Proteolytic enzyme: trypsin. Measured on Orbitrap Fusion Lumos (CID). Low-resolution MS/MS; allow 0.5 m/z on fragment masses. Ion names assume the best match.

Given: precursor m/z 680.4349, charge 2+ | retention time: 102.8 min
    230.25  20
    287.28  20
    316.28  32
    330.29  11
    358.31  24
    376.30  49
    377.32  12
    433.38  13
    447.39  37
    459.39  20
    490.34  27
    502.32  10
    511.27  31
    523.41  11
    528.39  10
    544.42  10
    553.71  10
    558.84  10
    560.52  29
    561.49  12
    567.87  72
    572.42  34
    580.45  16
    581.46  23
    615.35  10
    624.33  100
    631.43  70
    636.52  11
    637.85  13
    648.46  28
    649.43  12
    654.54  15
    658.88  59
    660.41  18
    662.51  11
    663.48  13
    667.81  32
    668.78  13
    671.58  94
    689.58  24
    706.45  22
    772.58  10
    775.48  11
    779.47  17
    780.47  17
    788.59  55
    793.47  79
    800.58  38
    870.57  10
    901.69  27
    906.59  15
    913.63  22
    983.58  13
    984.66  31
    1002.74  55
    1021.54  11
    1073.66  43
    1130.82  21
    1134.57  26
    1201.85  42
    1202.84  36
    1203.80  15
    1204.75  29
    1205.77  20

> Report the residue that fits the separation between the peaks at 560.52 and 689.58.
It works out to 129.06, which fits glutamate (E) (residue mass 129.04).

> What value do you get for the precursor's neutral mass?
1358.855 Da; that is (m/z − 1.00728) times 2.

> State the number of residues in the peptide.
8 amino acid residues.

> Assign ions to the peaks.
376.30,y1
447.39,y2
560.52,y3
689.58,y4
788.59,y5
901.69,y6
1002.74,y7
358.31,b1
459.39,b2
572.42,b3
800.58,b5
913.63,b6
984.66,b7
654.54,b4-NH3
330.29,a1
544.42,a3
772.58,a5
377.32,y1 13C
561.49,y3 13C

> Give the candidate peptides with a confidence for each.
1. [TMT6plex]-QTIVELAK[TMT6plex] | 99%

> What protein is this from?
Histone acetyltransferase KAT2B (KAT2B, Q92831), residues 242 to 249.

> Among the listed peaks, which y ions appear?
y1, y2, y3, y4, y5, y6 and y7.